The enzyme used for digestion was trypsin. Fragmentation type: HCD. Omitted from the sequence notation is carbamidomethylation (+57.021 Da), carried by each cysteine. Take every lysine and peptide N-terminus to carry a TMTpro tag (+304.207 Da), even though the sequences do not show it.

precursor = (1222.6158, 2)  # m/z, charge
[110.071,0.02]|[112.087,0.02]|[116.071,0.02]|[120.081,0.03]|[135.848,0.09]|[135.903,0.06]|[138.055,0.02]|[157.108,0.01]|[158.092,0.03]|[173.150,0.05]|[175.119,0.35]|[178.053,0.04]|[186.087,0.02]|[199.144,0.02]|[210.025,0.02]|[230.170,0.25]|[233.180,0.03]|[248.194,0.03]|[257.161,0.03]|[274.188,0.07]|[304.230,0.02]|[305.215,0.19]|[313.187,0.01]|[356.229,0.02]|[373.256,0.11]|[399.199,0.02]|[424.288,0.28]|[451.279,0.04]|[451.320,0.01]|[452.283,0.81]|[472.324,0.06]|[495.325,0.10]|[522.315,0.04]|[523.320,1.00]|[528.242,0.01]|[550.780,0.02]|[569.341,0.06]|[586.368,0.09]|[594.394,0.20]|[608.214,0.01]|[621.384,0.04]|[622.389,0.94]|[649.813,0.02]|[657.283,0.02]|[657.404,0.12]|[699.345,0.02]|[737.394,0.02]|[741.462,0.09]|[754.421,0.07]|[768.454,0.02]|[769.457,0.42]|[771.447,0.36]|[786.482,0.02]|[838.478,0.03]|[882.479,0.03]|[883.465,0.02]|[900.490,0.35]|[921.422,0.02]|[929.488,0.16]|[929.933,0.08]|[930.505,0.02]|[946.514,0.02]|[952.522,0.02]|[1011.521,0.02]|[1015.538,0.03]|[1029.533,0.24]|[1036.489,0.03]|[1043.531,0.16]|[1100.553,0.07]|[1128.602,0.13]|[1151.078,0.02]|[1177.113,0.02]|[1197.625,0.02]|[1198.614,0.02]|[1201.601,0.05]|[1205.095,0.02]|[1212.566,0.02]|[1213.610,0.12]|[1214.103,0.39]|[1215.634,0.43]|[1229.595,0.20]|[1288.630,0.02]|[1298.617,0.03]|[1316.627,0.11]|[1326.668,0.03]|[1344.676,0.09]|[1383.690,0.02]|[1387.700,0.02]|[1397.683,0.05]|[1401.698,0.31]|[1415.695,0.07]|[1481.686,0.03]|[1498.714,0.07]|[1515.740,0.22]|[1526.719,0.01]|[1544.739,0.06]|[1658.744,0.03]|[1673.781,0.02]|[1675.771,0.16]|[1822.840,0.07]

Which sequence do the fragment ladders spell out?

The neutral mass is 2443.217 Da for the 2+ precursor at m/z 1222.6158.

y series, C-terminal end first, starting from the mass of water plus a proton (19.018):
y1 175.119: +156.101 = R
y2 274.188: +99.069 = V
y3 373.256: +99.068 = V
y4 472.324: +99.068 = V
y5 586.368: +114.044 = N
y6 657.404: +71.036 = A
y7 771.447: +114.043 = N
y8 900.490: +129.043 = E
y9 1029.533: +129.043 = E
y10 1128.602: +99.069 = V
y11 1215.634: +87.032 = S
y12 1344.676: +129.042 = E
y13 1401.698: +57.022 = G
y14 1515.740: +114.042 = N
y15 1675.771: +160.031 = C(+57.02)
y16 1822.840: +147.069 = F
From the last y ion up to MH+: 621.38 = residues left unassigned

Start at 1.007 (a proton) and follow the b series from the N-terminus:
b1 452.283: +451.276 = F with the terminal +304.21
b2 523.320: +71.037 = A
b3 622.389: +99.069 = V
b4 769.457: +147.068 = F
b5 929.488: +160.031 = C(+57.02)
b6 1043.531: +114.043 = N
b7 1100.553: +57.022 = G
b8 1229.595: +129.042 = E
b9 1316.627: +87.032 = S
b10 1415.695: +99.068 = V
b11 1544.739: +129.044 = E
b12 1673.781: +129.042 = E

The spectrum is assigned to FAVFCNGESVEENANVVVR, calculated mass 2443.213 Da.

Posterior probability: 99%
Peak annotations:
112.087,immonium R-NH3
120.081,immonium F
157.108,y1-H2O
158.092,y1-NH3
175.119,y1
186.087,internal NA
199.144,internal VV
257.161,y2-NH3
274.188,y2
305.215,intact tag
313.187,internal NVV
356.229,y3-NH3
373.256,y3
399.199,internal NANV
424.288,a1
452.283,b1
472.324,y4
495.325,a2
523.320,b2
569.341,y5-NH3
586.368,y5
594.394,a3
622.389,b3
657.404,y6
741.462,a4
754.421,y7-NH3
769.457,b4
771.447,y7
882.479,y8-H2O
883.465,y8-NH3
900.490,y8
929.488,b5
1011.521,y9-H2O
1015.538,a6
1029.533,y9
1043.531,b6
1100.553,b7
1128.602,y10
1197.625,y11-H2O
1198.614,y11-NH3
1201.601,a8
1212.566,b8-NH3
1213.610,parent-H2O 2+
1214.103,parent-NH3 2+
1215.634,y11
1229.595,b8
1288.630,a9
1298.617,b9-H2O
1316.627,b9
1326.668,y12-H2O
1344.676,y12
1383.690,y13-H2O
1387.700,a10
1397.683,b10-H2O
1401.698,y13
1415.695,b10
1498.714,y14-NH3
1515.740,y14
1526.719,b11-H2O
1544.739,b11
1658.744,y15-NH3
1673.781,b12
1675.771,y15
1822.840,y16